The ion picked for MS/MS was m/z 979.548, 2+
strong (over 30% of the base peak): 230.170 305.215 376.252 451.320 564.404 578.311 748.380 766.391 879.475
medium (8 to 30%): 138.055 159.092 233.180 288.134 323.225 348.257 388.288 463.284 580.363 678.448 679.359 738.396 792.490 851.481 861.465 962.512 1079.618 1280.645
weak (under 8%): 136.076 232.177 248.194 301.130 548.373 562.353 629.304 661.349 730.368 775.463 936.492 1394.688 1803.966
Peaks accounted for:
  451.320 y1 +K(+304.21)
  564.404 y2 +L
  678.448 y3 +N
  792.490 y4 +N
  1079.618 y6 +TW
  376.252 b1 +(+304.21)-A
  463.284 b2 +S
  578.311 b3 +D
  679.359 b4 +T
  766.391 b5 +S
  879.475 b6 +I
  1280.645 b9 +TWN
  1394.688 b10 +N
  775.463 y4-17
  661.349 b4-18
  748.380 b5-18
  861.465 b6-18
  962.512 b7-18
  348.257 a1
  738.396 a5
  851.481 a6
  288.134 int. TW
  301.130 int. WN
  159.092 imm W
  305.215 whole tag
Best hit: (+304.21)-ASDTSITWNNLK(+304.21)
Conf.: 0.99
Share of listed intensity explained: 81%
Backbone bonds with an ion: 10 of 11
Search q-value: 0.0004
Precursor neutral mass: 1957.081 Da
Residues the ladder does not order: T7-W8

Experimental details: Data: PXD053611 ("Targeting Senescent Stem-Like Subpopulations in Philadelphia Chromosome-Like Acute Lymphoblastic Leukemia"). Organism: Mus musculus. Sample details: run type: fraction series; material: leukemia cells from xenograft; health: CRLF2-rearranged Ph-like B-cell acute lymphoblastic leukemia; treatment: ruxolitinib in vivo; extract: TiO2 phosphopeptide enrichment; mixed channels: ruxolitinib 0, 3, 7, 28, 56 days in two xenograft models; fraction: 17. The proteins had been digested by trypsin. The instrument in this experiment was Q Exactive HF; ions were fragmented by HCD.